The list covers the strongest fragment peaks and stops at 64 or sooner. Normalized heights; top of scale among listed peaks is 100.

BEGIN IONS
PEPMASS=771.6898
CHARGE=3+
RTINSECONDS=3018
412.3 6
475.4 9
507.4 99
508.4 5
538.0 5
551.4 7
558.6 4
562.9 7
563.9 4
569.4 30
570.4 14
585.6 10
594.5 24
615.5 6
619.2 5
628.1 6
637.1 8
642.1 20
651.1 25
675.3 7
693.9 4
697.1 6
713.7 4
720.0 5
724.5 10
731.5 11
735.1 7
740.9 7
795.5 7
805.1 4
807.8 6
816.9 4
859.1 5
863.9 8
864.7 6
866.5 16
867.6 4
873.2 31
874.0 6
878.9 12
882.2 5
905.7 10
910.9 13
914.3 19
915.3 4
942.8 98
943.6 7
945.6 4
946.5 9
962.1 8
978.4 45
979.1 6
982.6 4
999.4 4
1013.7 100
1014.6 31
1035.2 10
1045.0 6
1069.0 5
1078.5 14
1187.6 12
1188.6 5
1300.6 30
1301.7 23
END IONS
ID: no reliable match
Neutral mass: 2312.048 Da

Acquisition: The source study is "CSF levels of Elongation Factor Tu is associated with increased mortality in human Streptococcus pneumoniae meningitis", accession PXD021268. The sample originates from Homo sapiens. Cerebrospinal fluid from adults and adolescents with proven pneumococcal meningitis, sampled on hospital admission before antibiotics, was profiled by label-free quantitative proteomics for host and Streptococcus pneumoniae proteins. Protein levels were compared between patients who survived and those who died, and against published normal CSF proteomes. The sample: material: cerebrospinal fluid; clinical group: pneumococcal meningitis; time: hospital admission, before antibiotics. Proteolytic enzyme: trypsin. Recorded with CID fragmentation (instrument: LTQ Orbitrap). Fragment tolerance: 0.5 m/z.